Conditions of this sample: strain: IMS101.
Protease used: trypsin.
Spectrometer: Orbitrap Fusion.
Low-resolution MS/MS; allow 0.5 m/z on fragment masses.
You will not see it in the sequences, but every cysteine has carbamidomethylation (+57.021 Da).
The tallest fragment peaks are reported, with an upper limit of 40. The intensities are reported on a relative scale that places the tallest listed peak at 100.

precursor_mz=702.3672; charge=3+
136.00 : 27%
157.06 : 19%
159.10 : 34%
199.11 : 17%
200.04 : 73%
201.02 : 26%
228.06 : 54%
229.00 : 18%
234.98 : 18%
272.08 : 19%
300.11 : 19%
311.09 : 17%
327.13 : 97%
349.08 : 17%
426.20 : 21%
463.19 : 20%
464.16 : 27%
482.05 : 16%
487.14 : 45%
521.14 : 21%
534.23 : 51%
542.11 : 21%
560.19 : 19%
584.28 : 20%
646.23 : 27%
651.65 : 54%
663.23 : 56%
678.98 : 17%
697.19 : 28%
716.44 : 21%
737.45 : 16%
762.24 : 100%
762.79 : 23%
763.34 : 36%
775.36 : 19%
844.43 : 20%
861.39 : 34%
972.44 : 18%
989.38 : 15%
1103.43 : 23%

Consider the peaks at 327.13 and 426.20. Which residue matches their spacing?
The gap comes to 99.07. The residue that fits is valine (V), residue mass 99.07.

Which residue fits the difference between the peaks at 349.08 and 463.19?
Observed 114.11, residue mass 114.04, matched to asparagine (N).

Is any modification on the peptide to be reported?
No, none.

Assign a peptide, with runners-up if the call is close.
NLVVYGENLNQVVEANTTK, 0.99

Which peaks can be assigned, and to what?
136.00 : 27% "imm. Y"
157.06 : 19% "unknown"
159.10 : 34% "unknown"
199.11 : 17% "unknown"
200.04 : 73% "a2"
201.02 : 26% "unknown"
228.06 : 54% "b2"
229.00 : 18% "unknown"
234.98 : 18% "unknown"
272.08 : 19% "unknown"
300.11 : 19% "unknown"
311.09 : 17% "unknown"
327.13 : 97% "b3"
349.08 : 17% "y3"
426.20 : 21% "b4"
463.19 : 20% "y4"
464.16 : 27% "unknown"
482.05 : 16% "unknown"
487.14 : 45% "unknown"
521.14 : 21% "unknown"
534.23 : 51% "y5"
542.11 : 21% "unknown"
560.19 : 19% "unknown"
584.28 : 20% "unknown"
646.23 : 27% "b6 or y6-NH3"
651.65 : 54% "unknown"
663.23 : 56% "y6"
678.98 : 17% "unknown"
697.19 : 28% "unknown"
716.44 : 21% "unknown"
737.45 : 16% "unknown"
762.24 : 100% "y7"
762.79 : 23% "unknown"
763.34 : 36% "unknown"
775.36 : 19% "b7"
844.43 : 20% "y8-NH3"
861.39 : 34% "y8"
972.44 : 18% "y9-NH3"
989.38 : 15% "y9"
1103.43 : 23% "y10"

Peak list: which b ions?
b2, b3, b4 and b7.

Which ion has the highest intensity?
m/z 762.24 is assigned as y7, that is, the last 7 residues (VEANTTK), charge 1+.